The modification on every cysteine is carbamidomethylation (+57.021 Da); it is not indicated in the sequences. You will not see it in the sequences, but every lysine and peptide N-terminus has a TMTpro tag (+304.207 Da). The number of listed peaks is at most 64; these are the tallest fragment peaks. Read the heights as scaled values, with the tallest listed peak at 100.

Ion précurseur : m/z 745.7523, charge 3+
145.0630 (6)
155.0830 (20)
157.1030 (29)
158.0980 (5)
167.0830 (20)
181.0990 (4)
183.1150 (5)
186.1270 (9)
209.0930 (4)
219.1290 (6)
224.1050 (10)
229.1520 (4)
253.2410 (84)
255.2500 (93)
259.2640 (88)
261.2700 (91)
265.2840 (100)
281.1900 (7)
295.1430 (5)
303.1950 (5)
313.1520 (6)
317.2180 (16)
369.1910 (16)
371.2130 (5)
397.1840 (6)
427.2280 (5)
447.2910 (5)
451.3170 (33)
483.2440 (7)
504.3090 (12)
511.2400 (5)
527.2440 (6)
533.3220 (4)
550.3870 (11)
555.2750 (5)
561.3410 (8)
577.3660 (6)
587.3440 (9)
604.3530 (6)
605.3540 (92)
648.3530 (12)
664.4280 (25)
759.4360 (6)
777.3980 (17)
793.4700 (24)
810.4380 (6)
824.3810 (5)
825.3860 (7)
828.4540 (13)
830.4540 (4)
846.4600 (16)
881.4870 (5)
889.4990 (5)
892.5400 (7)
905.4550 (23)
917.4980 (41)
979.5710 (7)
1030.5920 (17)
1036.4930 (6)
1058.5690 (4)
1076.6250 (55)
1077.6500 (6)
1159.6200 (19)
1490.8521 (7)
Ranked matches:
* AAGTPGSALEPSVENVK [firm, 99%]
PTMs: only the fixed ones | Calculated monoisotopic mass: 2234.2404 Da | Matched intensity: 35% | Bond coverage: 14 of 16 | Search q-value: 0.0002 | Taxon: Cricetulus griseus | Measured neutral mass: 2234.235 Da | Order taken from the database: A1-A2, P5-G6
Peak labels: 605.3540 b4+ | 1076.6250 y7+ | 917.4980 b8+ | 451.3170 y1+ | 664.4280 y3+ | 793.4700 y4+ | 1159.6200 b10+ | 1030.5920 b9+ | 846.4600 b7+ | 828.4540 b7-H2O+ | 504.3090 b3+ | 550.3870 y2+ | 587.3440 b4-H2O+ | 979.5710 y6+ | 892.5400 y5+ | 759.4360 b6+ | 527.2440 PSVEN internal | 313.1520 GTPG internal | 555.2750 PGSALE internal | 447.2910 b2+ | 889.4990 a8+

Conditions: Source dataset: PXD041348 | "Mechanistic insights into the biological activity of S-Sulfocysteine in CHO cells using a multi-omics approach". Origin (species): Cricetulus griseus. Experimental condition: run type: fraction series; strain: CHO-K1 GS; material: cells; extract: tryptic peptides, high pH reversed-phase fraction; fraction: fraction 2. Peptides were generated by digestion with trypsin. Measured on timsTOF Pro.